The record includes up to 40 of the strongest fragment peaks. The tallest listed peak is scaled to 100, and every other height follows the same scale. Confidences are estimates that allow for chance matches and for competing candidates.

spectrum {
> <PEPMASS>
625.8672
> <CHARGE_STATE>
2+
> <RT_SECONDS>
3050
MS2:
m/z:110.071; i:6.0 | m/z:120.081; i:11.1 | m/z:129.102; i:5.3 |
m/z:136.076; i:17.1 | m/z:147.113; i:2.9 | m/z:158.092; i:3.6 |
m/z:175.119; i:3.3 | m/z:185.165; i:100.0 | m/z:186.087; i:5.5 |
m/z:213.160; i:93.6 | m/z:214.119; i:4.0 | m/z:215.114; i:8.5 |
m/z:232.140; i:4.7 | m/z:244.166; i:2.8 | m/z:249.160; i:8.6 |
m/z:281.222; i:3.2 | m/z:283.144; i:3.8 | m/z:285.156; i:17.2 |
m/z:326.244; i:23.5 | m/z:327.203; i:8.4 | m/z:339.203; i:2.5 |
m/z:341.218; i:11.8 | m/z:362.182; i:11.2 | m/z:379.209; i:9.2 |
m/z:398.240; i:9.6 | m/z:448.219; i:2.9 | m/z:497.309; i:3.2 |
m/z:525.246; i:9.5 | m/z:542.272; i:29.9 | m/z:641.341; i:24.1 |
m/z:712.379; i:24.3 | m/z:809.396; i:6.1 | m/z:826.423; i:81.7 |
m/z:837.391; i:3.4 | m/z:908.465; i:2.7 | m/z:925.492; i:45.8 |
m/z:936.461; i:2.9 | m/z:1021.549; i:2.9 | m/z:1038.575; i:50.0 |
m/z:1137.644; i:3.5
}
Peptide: LVLVNAVYFRG
Confidence in the match: almost certain
Modified residues: none; Molecular formula: C60H95N15O14; Calculated monoisotopic mass: 1249.7183 Da; Mass error: +1.2 ppm; Explained intensity: 91%; Cleavages seen: 9 of 10; Source protein: Serpin B6 (SERPINB6, P35237); Neutral mass: 1249.720 Da; Stretches of unproven order: R10-G11
Annotation:
- 185.165: a2
- 213.160: b2
- 826.423: y7
- 1038.575: y9
- 925.492: y8
- 542.272: y4
- 712.379: y6
- 641.341: y5
- 326.244: b3
- 285.156: int VNA
- 136.076: immonium Y
- 362.182: y3-NH3
- 120.081: immonium F
- 398.240: int LVNA
- 525.246: y4-NH3
- 379.209: y3
- 215.114: y2-NH3
- 327.203: int LVN
- 809.396: y7-NH3
- 186.087: int NA
- 232.140: y2
- 214.119: int VN
- 158.092: int NA-CO
- 1137.644: y10
- 448.219: int NAVY
- 1021.549: y9-NH3
- 908.465: y8-NH3

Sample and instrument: The sample derives from Homo sapiens. Sample details: clinical group: histologically normal; time: fetal; material: testis; extract: SDS-PAGE gel protein fractionation; method: gel fractionation, LTQ Orbitrap Velos; fraction: 14. Tandem mass spectra were obtained by HCD.